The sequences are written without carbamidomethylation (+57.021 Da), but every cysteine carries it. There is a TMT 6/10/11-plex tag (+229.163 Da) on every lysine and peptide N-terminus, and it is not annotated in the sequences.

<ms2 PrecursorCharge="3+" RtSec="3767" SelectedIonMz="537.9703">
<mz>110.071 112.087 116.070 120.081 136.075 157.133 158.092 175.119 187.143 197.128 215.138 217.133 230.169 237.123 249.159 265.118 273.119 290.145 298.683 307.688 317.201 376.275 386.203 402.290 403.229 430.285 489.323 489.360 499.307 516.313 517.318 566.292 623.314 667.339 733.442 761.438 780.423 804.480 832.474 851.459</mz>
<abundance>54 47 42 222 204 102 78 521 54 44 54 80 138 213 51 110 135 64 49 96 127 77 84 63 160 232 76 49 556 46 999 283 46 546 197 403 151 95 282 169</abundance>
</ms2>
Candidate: SLSPFAITYLDR
Assignment confidence: near certain
Other candidates: n/a
Modified residues: only the fixed ones | Calculated mass: 1610.8871 Da | Mass error: +1.2 ppm | Intensity explained: 90% | Backbone bonds with an ion: 10 of 11 | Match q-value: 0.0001 | Organism: Homo sapiens | Observed mass: 1610.889 Da | Residues the ladder does not order: P4-F5
What each peak is: y1 at 175.12, y2 at 290.15, y3 at 403.23, y4 at 566.29, y5 at 667.34, y6 at 780.42, y7 at 851.46, b1 at 317.20, b2 at 430.29, b3 at 517.32, b5 at 761.44, b6 at 832.47, y1-NH3 at 158.09, y2-NH3 at 273.12, y3-NH3 at 386.20, b3-H2O at 499.31, a2 at 402.29, a3 at 489.32, a5 at 733.44, a6 at 804.48, int IT-CO at 187.14, int IT-H2O at 197.13, int IT at 215.14, int TY-CO at 237.12, int TY at 265.12, Imm-R-NH3 at 112.09, Imm-F at 120.08, Imm-Y at 136.08, intact tag at 230.17

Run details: Taxon: Homo sapiens. Sample details: strain: A549; material: cells; time: 3 days after transfection; medium: DMEM with 10% fetal calf serum; mixed conditions: siControl and siKMT9alpha knock-down, 4 replicates each. Digestion was done with trypsin. The instrument in this experiment was Q Exactive; ions were fragmented by HCD.